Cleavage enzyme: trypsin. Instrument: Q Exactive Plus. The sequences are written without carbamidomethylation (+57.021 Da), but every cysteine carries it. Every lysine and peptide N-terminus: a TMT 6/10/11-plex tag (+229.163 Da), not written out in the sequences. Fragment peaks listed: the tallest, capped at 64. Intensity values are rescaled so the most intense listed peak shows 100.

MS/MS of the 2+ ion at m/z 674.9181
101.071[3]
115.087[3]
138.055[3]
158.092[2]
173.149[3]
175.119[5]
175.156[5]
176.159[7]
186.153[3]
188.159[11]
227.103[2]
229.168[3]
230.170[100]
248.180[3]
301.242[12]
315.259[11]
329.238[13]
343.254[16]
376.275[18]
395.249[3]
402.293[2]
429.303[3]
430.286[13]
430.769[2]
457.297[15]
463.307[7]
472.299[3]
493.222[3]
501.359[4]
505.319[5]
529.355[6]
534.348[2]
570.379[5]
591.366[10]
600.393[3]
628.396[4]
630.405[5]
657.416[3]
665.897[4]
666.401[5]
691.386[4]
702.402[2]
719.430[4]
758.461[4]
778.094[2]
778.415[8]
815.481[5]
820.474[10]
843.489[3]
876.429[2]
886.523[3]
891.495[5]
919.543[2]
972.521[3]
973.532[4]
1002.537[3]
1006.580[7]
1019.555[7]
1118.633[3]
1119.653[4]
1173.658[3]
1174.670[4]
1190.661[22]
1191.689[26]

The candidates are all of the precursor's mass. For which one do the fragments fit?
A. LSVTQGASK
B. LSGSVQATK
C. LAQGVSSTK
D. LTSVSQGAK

Answer: A

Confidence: very likely
Fragment annotation: Q immonium (101.071) | whole tag (230.170) | a1 (315.259) | b1 (343.254) | y1 (376.275) | a2 (402.293) | b2 (430.286) | y2 (463.307) | a3 (501.359) | b3 (529.355) | y3 (534.348) | y4 (591.366) | b4 (630.405) | prec-NH3 2+ (666.401) | y5-NH3 (702.402) | y5 (719.430) | b5 (758.461) | b6 (815.481) | y6 (820.474) | b7 (886.523) | y7 (919.543) | y8 (1006.580)